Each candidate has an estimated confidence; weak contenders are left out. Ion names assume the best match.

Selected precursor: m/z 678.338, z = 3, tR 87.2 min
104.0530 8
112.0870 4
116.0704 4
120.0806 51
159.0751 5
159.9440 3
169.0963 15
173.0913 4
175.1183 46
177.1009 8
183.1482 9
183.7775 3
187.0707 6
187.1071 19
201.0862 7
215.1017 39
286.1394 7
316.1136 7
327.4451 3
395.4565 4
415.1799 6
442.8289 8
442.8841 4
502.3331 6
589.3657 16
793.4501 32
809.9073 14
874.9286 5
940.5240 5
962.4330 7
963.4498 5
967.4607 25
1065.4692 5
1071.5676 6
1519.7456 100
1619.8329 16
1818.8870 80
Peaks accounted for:
m/z 104.0530: imm(M)
m/z 112.0870: imm(R-NH3)
m/z 120.0806: imm(F)
m/z 159.0751: int(DA-CO)
m/z 173.0913: int(AE-CO)
m/z 175.1183: y1
m/z 187.0707: int(DA)
m/z 187.1071: a2
m/z 201.0862: int(AE)
m/z 215.1017: b2
m/z 286.1394: b3
m/z 316.1136: int(DAE)
m/z 415.1799: b4
m/z 502.3331: y4
m/z 589.3657: y5
m/z 793.4501: y7
m/z 809.9073: y14^2
m/z 940.5240: y8
m/z 962.4330: b9
m/z 967.4607: y17^2
m/z 1071.5676: y9
m/z 1519.7456: y13
m/z 1818.8870: y16
Candidates, best first: {"VDAEVPLSEMFGFSTILR and a sodium ion in place of a proton (+21.982 Da), position not fixed by the fragments": "probable"}
Neutral mass: 2031.992 Da

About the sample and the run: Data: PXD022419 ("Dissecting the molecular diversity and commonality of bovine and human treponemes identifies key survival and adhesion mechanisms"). Sample conditions: material: cell pellet. Proteins were cut into peptides with trypsin. Data acquired on Q Exactive.